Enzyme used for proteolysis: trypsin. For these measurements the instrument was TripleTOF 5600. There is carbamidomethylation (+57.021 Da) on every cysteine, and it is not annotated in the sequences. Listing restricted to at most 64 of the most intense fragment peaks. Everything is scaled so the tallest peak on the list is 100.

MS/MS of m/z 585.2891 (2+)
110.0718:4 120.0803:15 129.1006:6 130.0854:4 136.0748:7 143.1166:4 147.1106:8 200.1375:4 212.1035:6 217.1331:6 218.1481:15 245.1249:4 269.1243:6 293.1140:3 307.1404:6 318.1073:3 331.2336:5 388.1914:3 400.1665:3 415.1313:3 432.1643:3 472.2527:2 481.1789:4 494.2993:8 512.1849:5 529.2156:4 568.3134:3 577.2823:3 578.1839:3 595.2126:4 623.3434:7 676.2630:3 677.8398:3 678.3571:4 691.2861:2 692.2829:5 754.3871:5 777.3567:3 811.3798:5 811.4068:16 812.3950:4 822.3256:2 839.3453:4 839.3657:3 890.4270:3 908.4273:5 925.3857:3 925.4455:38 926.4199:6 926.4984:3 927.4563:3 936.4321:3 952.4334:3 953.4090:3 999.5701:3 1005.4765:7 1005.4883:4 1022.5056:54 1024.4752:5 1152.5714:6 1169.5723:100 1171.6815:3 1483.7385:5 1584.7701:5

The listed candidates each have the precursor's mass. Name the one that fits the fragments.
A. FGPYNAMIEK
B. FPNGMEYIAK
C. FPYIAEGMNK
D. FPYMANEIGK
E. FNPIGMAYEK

It is B, FPNGMEYIAK.

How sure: 99%
Identified fragments: 147.1106 -> y1+; 218.1481 -> y2+; 331.2336 -> y3+; 494.2993 -> y4+; 623.3434 -> y5+; 754.3871 -> y6+; 811.4068 -> y7+; 925.4455 -> y8+; 1022.5056 -> y9+; 245.1249 -> b2+; 676.2630 -> b6+; 839.3453 -> b7+; 952.4334 -> b8+; 130.0854 -> y1-NH3+; 908.4273 -> y8-NH3+; 1005.4765 -> y9-NH3+; 529.2156 -> b5-H2O+; 822.3256 -> b7-NH3+; 217.1331 -> a2+; 1169.5723 -> precursor+; 212.1035 -> PN internal; 269.1243 -> PNG internal; 293.1140 -> EY internal; 400.1665 -> PNGM internal; 481.1789 -> GMEY internal; 120.0803 -> F immonium; 136.0748 -> Y immonium